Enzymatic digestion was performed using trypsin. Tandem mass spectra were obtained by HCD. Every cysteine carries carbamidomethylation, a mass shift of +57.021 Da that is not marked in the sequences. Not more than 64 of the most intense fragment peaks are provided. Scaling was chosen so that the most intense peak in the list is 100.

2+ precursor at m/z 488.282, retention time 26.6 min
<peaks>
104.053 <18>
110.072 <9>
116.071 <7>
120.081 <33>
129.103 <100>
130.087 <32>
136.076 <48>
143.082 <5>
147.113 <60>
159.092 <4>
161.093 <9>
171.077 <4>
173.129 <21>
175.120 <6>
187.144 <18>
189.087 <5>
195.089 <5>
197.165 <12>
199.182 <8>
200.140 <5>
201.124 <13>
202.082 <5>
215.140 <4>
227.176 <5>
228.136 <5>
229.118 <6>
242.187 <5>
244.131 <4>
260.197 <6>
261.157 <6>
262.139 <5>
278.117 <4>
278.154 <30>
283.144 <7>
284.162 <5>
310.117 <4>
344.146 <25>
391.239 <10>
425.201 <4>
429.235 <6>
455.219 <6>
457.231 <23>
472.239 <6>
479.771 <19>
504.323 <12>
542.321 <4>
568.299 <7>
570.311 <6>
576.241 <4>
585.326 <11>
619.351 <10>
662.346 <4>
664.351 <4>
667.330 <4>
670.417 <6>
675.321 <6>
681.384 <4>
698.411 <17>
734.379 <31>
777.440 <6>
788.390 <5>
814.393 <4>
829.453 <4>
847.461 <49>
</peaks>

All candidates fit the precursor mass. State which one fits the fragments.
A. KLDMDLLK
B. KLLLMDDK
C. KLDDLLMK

The answer is C. Matched b and y ions: 7 for A, 6 for B and 12 for C.

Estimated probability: 99%
Marked peaks:
mz,ion
104.053,Imm-M
129.103,y1-18
130.087,y1-17
147.113,y1
199.182,internal-LL-28
201.124,internal-LD-28
227.176,internal-LL
229.118,internal-LD
242.187,b2
278.154,y2
284.162,b5-18^2+
344.146,internal-LDD
391.239,y3
455.219,b4-17
457.231,internal-LDDL
472.239,b4
479.771,p-17^2+
504.323,y4
568.299,b5-17
585.326,b5
619.351,y5
670.417,a6
681.384,b6-17
698.411,b6
734.379,y6
829.453,b7
847.461,y7